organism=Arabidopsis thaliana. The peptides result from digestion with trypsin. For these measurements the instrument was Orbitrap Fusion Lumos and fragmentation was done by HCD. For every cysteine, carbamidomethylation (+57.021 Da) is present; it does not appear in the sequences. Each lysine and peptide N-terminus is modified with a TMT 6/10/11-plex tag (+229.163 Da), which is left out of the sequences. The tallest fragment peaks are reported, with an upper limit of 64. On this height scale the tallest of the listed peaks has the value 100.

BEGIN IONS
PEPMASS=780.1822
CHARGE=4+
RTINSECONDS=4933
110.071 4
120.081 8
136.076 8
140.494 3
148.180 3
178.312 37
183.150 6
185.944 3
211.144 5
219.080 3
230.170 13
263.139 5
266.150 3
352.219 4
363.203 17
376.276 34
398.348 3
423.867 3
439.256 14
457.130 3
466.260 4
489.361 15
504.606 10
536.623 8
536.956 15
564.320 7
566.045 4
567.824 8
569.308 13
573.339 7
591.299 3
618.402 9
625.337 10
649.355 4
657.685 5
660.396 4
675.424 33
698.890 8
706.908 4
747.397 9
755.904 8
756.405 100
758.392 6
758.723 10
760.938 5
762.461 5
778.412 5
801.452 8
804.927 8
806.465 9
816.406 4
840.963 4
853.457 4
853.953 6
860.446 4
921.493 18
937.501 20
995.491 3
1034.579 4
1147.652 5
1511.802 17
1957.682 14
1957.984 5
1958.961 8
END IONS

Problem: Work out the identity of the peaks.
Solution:
110.071	immonium H
136.076	immonium Y
183.150	internal-PL-CO
211.144	internal-PL
230.170	tag ion
263.139	internal-YV
266.150	internal-PPA
363.203	internal-PPPA
376.276	y1
439.256	internal-PLLD
466.260	b8^3
489.361	y2
504.606	b9^3
536.956	b10^3
567.824	b6^2
569.308	b11^3
573.339	internal-PPPAPL
618.402	y3
625.337	b13^3
649.355	b7^2
657.685	b14^3
675.424	y4
698.890	b8^2
706.908	y11^2
747.397	b9-H2O^2
756.405	b9^2
804.927	b10^2
806.465	y5
853.457	b11^2
853.953	b11^2+i
921.493	y6
937.501	b13^2
1034.579	y7
1147.652	y8
1511.802	b9

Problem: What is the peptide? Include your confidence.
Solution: {"THHGKDYVDPPPAPLLDMGELK": "99%"}

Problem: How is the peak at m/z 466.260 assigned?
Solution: Ion: b8^3. m/z: 466.260. Corresponds to the first 8 residues (THHGKDYV), charge 3+.

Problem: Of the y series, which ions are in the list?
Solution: y1, y2, y3, y4, y5, y6, y7, y8 and y11.